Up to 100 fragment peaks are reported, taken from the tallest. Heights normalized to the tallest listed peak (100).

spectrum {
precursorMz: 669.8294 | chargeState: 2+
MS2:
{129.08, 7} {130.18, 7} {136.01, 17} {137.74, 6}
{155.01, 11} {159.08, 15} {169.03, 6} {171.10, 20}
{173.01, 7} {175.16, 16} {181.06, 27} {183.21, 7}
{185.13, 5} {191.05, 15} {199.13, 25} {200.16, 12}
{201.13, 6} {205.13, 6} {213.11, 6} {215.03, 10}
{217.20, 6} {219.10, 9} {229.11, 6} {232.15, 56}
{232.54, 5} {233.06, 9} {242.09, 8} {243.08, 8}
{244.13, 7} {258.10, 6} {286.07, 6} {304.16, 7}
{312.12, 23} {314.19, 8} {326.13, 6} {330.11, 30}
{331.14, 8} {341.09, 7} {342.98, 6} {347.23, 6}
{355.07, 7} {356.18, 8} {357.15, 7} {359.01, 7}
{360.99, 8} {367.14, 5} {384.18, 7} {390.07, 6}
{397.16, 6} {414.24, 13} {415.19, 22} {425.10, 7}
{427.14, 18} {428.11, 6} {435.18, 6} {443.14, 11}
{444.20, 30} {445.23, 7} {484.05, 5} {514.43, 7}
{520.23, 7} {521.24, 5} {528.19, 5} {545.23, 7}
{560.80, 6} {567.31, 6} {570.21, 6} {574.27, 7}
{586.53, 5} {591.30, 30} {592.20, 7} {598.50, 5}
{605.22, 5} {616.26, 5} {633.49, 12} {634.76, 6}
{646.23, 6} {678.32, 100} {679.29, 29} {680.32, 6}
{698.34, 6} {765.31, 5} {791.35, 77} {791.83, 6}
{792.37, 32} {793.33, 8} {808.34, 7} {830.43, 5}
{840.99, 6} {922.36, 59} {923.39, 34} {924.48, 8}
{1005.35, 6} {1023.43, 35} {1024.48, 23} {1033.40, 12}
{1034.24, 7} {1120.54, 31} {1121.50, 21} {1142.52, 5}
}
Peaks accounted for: y1 175.16; y2 232.15; y3 347.23; y4 444.20; y5 591.30; y6 678.32; y7 791.35; y8 922.36; y9 1023.43; y10 1120.54; y10++ 560.80; b2 219.10; y2-NH3 215.03; y3-NH3 330.11; y4-NH3 427.14; y5-NH3 574.27; a2 191.05; a5 520.23; y4-NH3 isotope 428.11; y4 isotope 445.23; y5 isotope 592.20; y6 isotope 679.29; y8 isotope 923.39; y9 isotope 1024.48; y10 isotope 1121.50
Proposed peptides:
  FAPTMISFPDGR, 99%
Formula: C61H91N15O17S
Calculated monoisotopic mass: 1337.6438 Da
Mass error: +0.3 ppm
Share of listed intensity explained: 51%
Bonds covered: 10 of 11
Protein: Sucraseferredoxin-like (Tery_3033, Q10ZZ0)
Position in protein: 182-193

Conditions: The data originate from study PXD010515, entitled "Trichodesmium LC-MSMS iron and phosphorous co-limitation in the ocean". This sample is of Trichodesmium erythraeum IMS101 origin. Sample conditions: strain: IMS101. The protein sample was treated with trypsin for digestion. The instrument used was Orbitrap Fusion. Expect fragment mass errors of up to 0.5 m/z.